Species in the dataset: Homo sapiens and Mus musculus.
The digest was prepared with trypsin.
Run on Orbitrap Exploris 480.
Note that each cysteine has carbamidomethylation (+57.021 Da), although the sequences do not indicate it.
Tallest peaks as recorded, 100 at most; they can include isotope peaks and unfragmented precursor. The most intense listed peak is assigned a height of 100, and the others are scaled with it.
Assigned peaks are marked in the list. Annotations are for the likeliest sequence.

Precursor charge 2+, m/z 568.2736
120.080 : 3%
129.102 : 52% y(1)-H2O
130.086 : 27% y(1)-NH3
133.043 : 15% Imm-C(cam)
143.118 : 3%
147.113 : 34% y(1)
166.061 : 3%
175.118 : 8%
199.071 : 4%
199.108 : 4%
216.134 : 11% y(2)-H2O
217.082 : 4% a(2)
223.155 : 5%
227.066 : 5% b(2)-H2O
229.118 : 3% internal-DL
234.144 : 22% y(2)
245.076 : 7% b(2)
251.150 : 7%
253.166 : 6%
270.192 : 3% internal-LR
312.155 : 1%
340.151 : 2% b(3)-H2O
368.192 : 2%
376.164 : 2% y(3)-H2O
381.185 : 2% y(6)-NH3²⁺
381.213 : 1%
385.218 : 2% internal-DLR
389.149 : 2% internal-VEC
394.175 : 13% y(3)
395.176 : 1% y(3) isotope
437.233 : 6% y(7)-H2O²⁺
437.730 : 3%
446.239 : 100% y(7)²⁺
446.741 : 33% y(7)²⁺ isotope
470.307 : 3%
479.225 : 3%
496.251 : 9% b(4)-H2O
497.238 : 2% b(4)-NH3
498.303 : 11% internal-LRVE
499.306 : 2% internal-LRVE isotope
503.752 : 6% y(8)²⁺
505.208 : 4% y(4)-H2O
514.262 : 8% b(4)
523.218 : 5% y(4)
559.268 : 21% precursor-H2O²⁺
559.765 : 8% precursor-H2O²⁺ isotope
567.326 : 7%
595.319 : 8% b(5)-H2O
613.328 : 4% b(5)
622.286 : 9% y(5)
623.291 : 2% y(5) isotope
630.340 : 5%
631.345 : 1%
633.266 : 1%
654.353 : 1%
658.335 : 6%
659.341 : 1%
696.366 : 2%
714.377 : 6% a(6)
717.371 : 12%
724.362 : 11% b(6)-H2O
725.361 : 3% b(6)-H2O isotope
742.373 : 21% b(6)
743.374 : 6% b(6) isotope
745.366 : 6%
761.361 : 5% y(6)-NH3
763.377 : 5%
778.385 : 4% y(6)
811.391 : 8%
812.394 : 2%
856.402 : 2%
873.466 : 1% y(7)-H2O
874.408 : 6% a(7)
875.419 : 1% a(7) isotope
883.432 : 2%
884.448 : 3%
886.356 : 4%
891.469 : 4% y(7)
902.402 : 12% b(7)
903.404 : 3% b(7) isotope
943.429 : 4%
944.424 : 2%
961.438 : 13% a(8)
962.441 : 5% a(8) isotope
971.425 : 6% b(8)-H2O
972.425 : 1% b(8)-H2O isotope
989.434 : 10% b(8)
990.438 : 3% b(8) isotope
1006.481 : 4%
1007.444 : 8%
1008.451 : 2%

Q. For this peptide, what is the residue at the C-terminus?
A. The residue is lysine (K).

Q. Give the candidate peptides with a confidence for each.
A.
1) EDLRVECSK | 0.99

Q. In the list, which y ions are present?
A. y1, y2, y3, y4, y5, y6, y7 and y8.

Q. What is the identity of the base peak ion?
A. The peak at m/z 446.239 comes from y(7)²⁺, that is, the last 7 residues (LRVECSK), charge 2+.

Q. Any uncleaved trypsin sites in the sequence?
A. The number of missed sites is 1: after R4.